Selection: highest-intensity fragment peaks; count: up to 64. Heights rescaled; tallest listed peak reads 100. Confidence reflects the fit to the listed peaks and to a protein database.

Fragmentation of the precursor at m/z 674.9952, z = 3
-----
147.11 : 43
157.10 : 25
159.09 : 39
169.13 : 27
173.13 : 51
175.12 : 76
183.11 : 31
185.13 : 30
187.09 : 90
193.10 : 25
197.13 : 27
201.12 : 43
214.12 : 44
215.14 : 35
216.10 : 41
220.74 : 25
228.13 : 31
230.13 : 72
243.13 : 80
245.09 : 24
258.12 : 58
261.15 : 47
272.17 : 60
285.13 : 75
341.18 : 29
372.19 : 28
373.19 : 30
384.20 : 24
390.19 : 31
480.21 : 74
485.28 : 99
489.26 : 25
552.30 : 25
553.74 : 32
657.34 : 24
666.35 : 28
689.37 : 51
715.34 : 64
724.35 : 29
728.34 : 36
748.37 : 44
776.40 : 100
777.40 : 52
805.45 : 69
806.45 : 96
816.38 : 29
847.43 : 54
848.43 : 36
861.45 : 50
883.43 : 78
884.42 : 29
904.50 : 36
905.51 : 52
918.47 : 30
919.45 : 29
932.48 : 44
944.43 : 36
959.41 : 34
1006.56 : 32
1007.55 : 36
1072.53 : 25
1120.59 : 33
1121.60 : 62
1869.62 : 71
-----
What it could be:
#1 AWSYAMQLKQEANTEPR (confidence 90%)
Mods: none | Calculated mass: 2021.9629 Da | Matched intensity: 17% | Protein's organism: Homo sapiens | Precursor neutral mass: 2021.964 Da
Assignments:
imm(W) 159.09
y1 175.12
a2 230.13
b2 258.12
y2 272.17
y11++ 657.34
y7 816.38
y15++ 883.43
y8 944.43
y9 1072.53

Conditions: Sample from Homo sapiens. Sample conditions: strain: HEK293; material: cell lysate; extract: GFP-Trap affinity pull-down. The digestion used trypsin. The peptide ions were fragmented by HCD; the mass spectrometer was Q Exactive HF-X.